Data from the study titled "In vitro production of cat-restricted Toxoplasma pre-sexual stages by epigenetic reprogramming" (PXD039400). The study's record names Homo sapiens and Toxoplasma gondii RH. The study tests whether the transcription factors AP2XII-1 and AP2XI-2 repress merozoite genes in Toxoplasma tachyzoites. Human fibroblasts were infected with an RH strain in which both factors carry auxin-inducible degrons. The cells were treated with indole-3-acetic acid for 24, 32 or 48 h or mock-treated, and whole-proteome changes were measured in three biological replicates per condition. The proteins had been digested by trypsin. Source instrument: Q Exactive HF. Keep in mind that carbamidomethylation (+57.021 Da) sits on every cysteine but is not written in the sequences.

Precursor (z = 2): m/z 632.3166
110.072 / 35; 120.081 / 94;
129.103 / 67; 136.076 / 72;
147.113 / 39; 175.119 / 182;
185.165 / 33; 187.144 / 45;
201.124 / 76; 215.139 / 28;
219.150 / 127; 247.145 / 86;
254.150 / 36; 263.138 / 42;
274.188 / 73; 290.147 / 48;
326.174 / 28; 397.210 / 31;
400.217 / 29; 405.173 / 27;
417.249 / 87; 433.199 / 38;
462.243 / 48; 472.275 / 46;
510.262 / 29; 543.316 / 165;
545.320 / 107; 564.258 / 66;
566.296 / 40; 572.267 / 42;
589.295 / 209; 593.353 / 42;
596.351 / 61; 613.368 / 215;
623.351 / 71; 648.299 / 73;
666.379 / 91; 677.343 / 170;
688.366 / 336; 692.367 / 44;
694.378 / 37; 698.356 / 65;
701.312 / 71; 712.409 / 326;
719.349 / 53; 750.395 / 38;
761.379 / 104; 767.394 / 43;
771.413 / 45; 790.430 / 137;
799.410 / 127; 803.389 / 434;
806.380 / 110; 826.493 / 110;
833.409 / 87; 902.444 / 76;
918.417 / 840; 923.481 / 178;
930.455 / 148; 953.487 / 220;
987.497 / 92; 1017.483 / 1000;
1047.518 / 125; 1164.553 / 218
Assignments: 175.119 y1+ +R | 417.249 y3+ +LE | 589.295 y5+ +GD | 688.366 y6+ +V | 803.389 y7+ +D | 918.417 y8+ +D | 1017.483 y9+ +V | 1164.553 y10+ +F | 247.145 b2+ +VF | 400.217 y3-NH3+ | 572.267 y5-NH3+ | 219.150 a2+ | 120.081 imm F
Likeliest peptide: VFVDDVGDLER 0.99
Formula: C55H86N14O20
Theoretical neutral mass: 1262.6143 Da
Intensity explained: 47%
Backbone bonds with an ion: 8 of 10
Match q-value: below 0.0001
Source protein: Putative transmembrane protein (BN1205_054570, V4ZBY1)
Location: 538-548
Taxon: Toxoplasma gondii
Measured neutral mass: 1262.619 Da
Order not shown by the fragments: G7-D8, L9-E10